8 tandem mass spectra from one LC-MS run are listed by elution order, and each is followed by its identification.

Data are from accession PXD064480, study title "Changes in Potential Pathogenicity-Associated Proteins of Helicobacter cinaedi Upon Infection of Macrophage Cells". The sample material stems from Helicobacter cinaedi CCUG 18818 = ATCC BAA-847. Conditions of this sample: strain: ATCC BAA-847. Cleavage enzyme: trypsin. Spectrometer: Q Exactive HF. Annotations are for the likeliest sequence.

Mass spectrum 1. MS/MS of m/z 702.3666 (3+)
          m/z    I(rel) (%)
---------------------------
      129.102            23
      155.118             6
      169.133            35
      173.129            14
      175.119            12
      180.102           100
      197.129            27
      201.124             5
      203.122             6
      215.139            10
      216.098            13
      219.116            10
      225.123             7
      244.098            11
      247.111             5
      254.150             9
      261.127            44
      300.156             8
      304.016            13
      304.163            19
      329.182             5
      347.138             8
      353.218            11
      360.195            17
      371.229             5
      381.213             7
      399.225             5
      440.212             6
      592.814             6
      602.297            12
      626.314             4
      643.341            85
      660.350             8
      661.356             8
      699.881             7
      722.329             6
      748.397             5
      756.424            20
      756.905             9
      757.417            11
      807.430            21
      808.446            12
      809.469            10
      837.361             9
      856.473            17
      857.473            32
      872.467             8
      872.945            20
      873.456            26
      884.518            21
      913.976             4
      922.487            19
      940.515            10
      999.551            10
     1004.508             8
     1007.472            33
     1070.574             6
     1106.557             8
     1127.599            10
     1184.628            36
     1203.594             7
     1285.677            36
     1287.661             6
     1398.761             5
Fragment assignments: 175.119 [y1], 304.163 [y2], 643.341 [y5], 756.424 [y6], 884.518 [y7], 999.551 [y8], 1070.574 [y9], 1127.599 [y10], 1184.628 [y11], 592.814 [y11²⁺], 1285.677 [y12], 1398.761 [y13], 699.881 [y13²⁺], 756.905 [y14²⁺], 807.430 [y15²⁺], 872.945 [y16²⁺], 922.487 [y17²⁺], 261.127 [b2], 360.195 [b3], 626.314 [y5-NH3], 748.397 [y14-NH3²⁺], 913.976 [y17-NH3²⁺], 197.129 [b2-CH4SO], 215.139 [int LT], 216.098 [int TN], 219.116 [int M(ox)V-CO], 247.111 [int M(ox)V], 329.182 [int TNL], 347.138 [int MTN]
Match: LM(ox)VMTNLTGGADKLPLEER isolated at M+1 (confidence 0.99)
Mods: oxidation on M2
Formula: C89H154N24O30S2
Taxon: Helicobacter cinaedi

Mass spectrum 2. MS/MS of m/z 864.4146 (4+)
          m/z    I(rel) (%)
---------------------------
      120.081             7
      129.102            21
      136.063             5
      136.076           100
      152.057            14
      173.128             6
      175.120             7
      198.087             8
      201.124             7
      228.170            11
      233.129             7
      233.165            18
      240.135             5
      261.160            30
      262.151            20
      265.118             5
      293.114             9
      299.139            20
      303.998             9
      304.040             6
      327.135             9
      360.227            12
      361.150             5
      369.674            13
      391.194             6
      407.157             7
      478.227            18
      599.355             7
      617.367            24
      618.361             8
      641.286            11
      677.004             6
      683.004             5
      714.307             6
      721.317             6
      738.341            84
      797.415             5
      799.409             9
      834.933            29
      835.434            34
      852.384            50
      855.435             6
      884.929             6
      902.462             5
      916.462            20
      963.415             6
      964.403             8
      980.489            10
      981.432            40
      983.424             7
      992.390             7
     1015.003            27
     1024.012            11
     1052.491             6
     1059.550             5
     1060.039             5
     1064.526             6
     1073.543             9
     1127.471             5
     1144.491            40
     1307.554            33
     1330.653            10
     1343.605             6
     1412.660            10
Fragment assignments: 175.120 [y1], 262.151 [y2], 391.194 [y3], 478.227 [y4], 641.286 [y5], 738.341 [y6], 369.674 [y6²⁺], 852.384 [y7], 981.432 [y8], 1144.491 [y9], 1307.554 [y10], 261.160 [b2], 360.227 [b3], 617.367 [b5], 1330.653 [b11], 799.409 [b14²⁺], 834.933 [b15²⁺], 916.462 [b16²⁺], 980.489 [b17²⁺], 1024.012 [b18²⁺], 683.004 [b18³⁺], 1073.543 [b19²⁺], 721.317 [y6-NH3], 963.415 [y8-H2O], 964.403 [y8-NH3], 1127.471 [y9-NH3], 599.355 [b5-H2O], 1015.003 [b18-H2O²⁺], 1064.526 [b19-H2O²⁺], 233.165 [a2], 228.170 [int VK], 265.118 [int YE-CO], 293.114 [int YE], 299.139 [int YY-CO], 327.135 [int YY], 407.157 [int YEN], 714.307 [int PYMGQH], 120.081 [imm F], 136.076 [imm Y], 835.434 [b15²⁺ M+1]
Match: LFVKEPYMGQHPGIAYQSVYYENPYSESR isolated at M+2 (confidence 0.99)
Mods: none
Formula: C159H226N38O47S
Taxon: Helicobacter cinaedi

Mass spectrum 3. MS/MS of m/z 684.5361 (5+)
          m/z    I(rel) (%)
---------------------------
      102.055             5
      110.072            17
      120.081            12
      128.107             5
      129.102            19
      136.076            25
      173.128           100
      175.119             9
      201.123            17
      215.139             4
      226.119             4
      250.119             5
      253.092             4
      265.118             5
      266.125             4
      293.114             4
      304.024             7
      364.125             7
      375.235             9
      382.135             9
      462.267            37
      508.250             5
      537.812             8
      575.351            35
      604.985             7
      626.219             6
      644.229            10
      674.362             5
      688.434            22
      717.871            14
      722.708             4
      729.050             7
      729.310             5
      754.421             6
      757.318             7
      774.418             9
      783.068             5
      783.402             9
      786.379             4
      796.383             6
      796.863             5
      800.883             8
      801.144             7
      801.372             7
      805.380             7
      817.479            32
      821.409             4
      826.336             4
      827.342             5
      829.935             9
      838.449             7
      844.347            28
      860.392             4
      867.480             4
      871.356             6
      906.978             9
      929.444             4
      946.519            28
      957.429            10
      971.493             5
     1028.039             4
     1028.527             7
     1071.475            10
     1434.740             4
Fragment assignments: 175.119 [y1], 375.235 [y3], 462.267 [y4], 575.351 [y5], 688.434 [y6], 817.479 [y7], 946.519 [y8], 537.812 [y9²⁺], 674.362 [y12²⁺], 1434.740 [y13], 717.871 [y13²⁺], 774.418 [y14²⁺], 838.449 [y15²⁺], 906.978 [y16²⁺], 604.985 [y16³⁺], 971.493 [y17²⁺], 1028.039 [y18²⁺], 783.068 [y20³⁺], 201.123 [b2], 729.310 [b6], 844.347 [b7], 957.429 [b8], 1071.475 [b9], 829.935 [y15-NH3²⁺], 826.336 [b7-H2O], 173.128 [a2], 253.092 [int DH], 265.118 [int YE-CO], 266.125 [int HQ], 293.114 [int YE], 364.125 [int EDH-H2O], 382.135 [int EDH], 508.250 [int LEHQ], 102.055 [imm E], 110.072 [imm H], 120.081 [imm F], 136.076 [imm Y], 783.402 [y20³⁺ M+1], 827.342 [b7-H2O M+1]
Match: SIEDHFDINYELEHQISGTDKEELLSSIR isolated at M+1 (confidence 0.99)
Mods: none
Formula: C148H229N39O54
Taxon: Helicobacter cinaedi

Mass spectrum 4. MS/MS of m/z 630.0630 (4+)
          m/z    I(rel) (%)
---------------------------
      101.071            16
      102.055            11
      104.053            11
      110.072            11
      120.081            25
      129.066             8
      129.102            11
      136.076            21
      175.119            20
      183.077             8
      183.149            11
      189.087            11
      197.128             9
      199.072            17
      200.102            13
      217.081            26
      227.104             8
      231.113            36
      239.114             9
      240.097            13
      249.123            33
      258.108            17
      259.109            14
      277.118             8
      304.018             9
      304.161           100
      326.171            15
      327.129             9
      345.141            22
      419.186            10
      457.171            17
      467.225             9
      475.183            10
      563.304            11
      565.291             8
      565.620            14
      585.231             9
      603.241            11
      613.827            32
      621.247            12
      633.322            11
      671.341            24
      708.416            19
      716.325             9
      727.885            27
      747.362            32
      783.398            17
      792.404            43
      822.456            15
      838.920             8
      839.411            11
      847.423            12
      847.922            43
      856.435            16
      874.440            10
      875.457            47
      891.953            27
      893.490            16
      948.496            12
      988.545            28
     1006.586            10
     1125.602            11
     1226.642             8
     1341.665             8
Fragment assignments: 175.119 [y1], 304.161 [y2], 419.186 [y3], 633.322 [y5], 747.362 [y6], 875.457 [y7], 988.545 [y8], 1125.602 [y9], 563.304 [y9²⁺], 1226.642 [y10], 613.827 [y10²⁺], 1341.665 [y11], 671.341 [y11²⁺], 727.885 [y12²⁺], 792.404 [y13²⁺], 856.435 [y14²⁺], 891.953 [y15²⁺], 948.496 [y16²⁺], 277.118 [b2], 621.247 [b5], 783.398 [y13-H2O²⁺], 847.423 [y14-H2O²⁺], 847.922 [y14-NH3²⁺], 259.109 [b2-H2O], 475.183 [b4-H2O], 603.241 [b5-H2O], 716.325 [b6-H2O], 102.055 [a1], 249.123 [a2], 839.411 [parent³⁺], 189.087 [int SE-CO], 199.072 [int SE-H2O], 200.102 [int AQ], 217.081 [int SE], 239.114 [int TH], 240.097 [int EQ-H2O], 258.108 [int EQ], 327.129 [int SEQ-H2O], 345.141 [int SEQ], 467.225 [int IDTH], 101.071 [imm Q], 110.072 [imm H], 120.081 [imm F]
Match: EFSEQLAQEIDTHIKNTLDER isolated at M+1 (confidence 0.99)
Mods: none
Formula: C107H170N30O40
Taxon: Helicobacter cinaedi

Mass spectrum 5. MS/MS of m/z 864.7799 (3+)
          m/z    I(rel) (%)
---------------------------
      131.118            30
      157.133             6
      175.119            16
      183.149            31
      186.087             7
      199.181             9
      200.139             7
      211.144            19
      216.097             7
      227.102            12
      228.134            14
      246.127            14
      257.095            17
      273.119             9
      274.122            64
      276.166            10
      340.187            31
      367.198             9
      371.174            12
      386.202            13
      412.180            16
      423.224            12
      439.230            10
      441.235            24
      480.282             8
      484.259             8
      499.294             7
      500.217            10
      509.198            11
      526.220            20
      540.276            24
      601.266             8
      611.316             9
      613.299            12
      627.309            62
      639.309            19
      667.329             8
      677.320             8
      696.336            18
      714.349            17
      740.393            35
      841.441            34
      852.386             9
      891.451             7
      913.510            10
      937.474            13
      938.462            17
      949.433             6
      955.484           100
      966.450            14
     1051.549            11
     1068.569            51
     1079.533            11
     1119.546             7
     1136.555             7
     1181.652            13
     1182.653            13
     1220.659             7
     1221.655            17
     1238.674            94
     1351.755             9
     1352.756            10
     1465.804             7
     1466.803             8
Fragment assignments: 175.119 [y1], 276.166 [y2], 439.230 [y3], 540.276 [y4], 627.309 [y5], 740.393 [y6], 841.441 [y7], 955.484 [y8], 1068.569 [y9], 1181.652 [y10], 1238.674 [y11], 1351.755 [y12], 1465.804 [y13], 274.122 [b2], 371.174 [b3], 484.259 [b4], 613.299 [b5], 714.349 [b6], 937.474 [y8-H2O], 938.462 [y8-NH3], 1051.549 [y9-NH3], 1220.659 [y11-H2O], 1221.655 [y11-NH3], 696.336 [b6-H2O], 246.127 [a2], 183.149 [int PI-CO], 186.087 [int GQ], 200.139 [int NI-CO], 211.144 [int PI], 216.097 [int NT], 227.102 [int PE], 228.134 [int NI], 340.187 [int PIE], 412.180 [int PEGQ], 441.235 [int PIET], 500.217 [int C(cam)PIE], 639.309 [int PEGQNI], 667.329 [int PIETPE], 1182.653 [y10 M+1], 1352.756 [y12 M+1], 1466.803 [y13 M+1]
Match: IC(cam)PIETPEGQNIGLINTLSTYTR isolated at M+2 (confidence 0.98)
Mods: carbamidomethylation on C2
Formula: C112H184N30O38S
Taxon: Helicobacter cinaedi

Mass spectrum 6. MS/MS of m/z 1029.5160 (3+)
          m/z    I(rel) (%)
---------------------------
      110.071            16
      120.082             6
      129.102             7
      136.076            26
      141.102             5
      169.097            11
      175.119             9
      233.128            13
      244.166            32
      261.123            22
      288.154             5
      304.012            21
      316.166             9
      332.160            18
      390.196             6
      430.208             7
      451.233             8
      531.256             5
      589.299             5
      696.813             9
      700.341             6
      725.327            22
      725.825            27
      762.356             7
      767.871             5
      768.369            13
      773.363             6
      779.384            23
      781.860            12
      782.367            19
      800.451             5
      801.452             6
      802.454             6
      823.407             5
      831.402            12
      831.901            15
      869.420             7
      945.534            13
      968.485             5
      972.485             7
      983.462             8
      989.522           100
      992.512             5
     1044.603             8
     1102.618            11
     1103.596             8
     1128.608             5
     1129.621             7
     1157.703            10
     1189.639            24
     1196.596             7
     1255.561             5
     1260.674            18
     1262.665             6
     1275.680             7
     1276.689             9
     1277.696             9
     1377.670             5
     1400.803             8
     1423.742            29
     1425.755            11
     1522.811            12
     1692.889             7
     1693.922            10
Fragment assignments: 175.119 [y1], 779.384 [y6], 390.196 [y6²⁺], 989.522 [y8], 1102.618 [y9], 1189.639 [y10], 1260.674 [y11], 1423.742 [y12], 1522.811 [y13], 261.123 [b2], 332.160 [b3], 1255.561 [b11], 696.813 [b12²⁺], 725.327 [b13²⁺], 781.860 [b14²⁺], 831.402 [b15²⁺], 762.356 [y6-NH3], 972.485 [y8-NH3], 773.363 [b7-H2O], 983.462 [b18-NH3²⁺], 233.128 [a2], 141.102 [int PA-CO], 169.097 [int PA], 316.166 [int PAF], 430.208 [int PAFN], 531.256 [int PAFNT], 110.071 [imm H], 120.082 [imm F], 136.076 [imm Y], 725.825 [b13²⁺ M+1], 782.367 [b14²⁺ M+1], 831.901 [b15²⁺ M+1]
Match: YPAFNTPDVSYHGLVYASLPLPC(cam)FSIR isolated at M+2 (confidence 0.99)
Mods: carbamidomethylation on C23
Formula: C145H210N34O39S
Taxon: Helicobacter cinaedi

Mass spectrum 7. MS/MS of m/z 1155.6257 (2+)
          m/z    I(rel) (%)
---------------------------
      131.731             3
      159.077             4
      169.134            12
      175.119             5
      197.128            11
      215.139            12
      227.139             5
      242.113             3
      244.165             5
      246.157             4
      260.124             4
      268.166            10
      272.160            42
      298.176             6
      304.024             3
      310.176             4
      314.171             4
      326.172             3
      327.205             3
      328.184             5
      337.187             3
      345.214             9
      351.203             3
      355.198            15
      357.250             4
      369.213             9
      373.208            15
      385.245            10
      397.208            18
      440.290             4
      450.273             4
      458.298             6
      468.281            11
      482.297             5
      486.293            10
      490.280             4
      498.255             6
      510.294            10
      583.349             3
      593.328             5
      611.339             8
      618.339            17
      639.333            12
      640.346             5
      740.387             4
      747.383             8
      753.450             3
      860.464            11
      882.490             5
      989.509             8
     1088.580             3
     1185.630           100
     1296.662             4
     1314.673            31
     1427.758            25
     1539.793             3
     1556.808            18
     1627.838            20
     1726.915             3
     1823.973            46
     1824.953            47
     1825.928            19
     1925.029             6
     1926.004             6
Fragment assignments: 175.119 [y1], 246.157 [y2], 490.280 [y4], 618.339 [y6], 747.383 [y7], 860.464 [y8], 989.509 [y9], 1088.580 [y10], 1185.630 [y11], 1314.673 [y12], 1427.758 [y13], 1556.808 [y14], 1627.838 [y15], 1726.915 [y16], 1823.973 [y17], 159.077 [b2], 272.160 [b3], 385.245 [b4], 486.293 [b5], 583.349 [b6], 753.450 [b8], 882.490 [b9], 1296.662 [y12-H2O], 468.281 [b5-H2O], 244.165 [a3], 357.250 [a4], 458.298 [a5], 169.134 [int PV-CO], 197.128 [int PV], 215.139 [int IT], 268.166 [int PVA], 298.176 [int TPV], 314.171 [int AEL], 326.172 [int EPV], 369.213 [int TPVA], 397.208 [int PVAE], 510.294 [int PVAEL], 639.333 [int PVAELE]
Match: TGIITPVAELEPVEIEGAMIAR isolated at M+1 (confidence 0.99)
Mods: none
Formula: C102H173N25O33S
Taxon: Helicobacter cinaedi

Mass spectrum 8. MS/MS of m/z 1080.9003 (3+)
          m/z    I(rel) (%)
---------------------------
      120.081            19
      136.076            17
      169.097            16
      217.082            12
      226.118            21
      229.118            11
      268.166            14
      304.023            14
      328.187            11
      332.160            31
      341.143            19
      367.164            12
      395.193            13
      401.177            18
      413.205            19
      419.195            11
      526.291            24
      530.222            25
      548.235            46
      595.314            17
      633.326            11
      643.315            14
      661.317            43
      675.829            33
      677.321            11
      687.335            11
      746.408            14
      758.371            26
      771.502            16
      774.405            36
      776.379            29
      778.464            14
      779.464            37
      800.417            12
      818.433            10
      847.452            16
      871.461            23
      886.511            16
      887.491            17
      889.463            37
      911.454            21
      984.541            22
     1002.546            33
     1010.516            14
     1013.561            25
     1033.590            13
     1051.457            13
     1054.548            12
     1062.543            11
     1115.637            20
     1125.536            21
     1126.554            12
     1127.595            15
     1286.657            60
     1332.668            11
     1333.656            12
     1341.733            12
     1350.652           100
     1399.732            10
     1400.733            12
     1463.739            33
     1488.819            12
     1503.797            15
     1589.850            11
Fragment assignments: 595.314 [y5], 911.454 [y8], 1010.516 [y9], 1125.536 [y10], 1350.652 [y12], 675.829 [y12²⁺], 1463.739 [y13], 677.321 [b6], 776.379 [b7], 889.463 [b8], 1002.546 [b9], 1115.637 [b10], 847.452 [y8-CH4SO], 1286.657 [y12-CH4SO], 1399.732 [y13-CH4SO], 268.166 [b3-H2O], 758.371 [b7-H2O], 871.461 [b8-H2O], 984.541 [b9-H2O], 328.187 [int DVL], 332.160 [int PAY], 341.143 [int PQD], 419.195 [int PAYS], 548.235 [int PAYSE], 661.317 [int PAYSEI], 120.081 [imm F], 136.076 [imm Y], 1400.733 [y13-CH4SO M+1]
Match: ALTFEDVLLIPAYSEILPQDVSTQTM(ox)LSK isolated at M+2 (confidence 0.90)
Mods: oxidation on M26
Formula: C146H236N32O48S
Taxon: Helicobacter cinaedi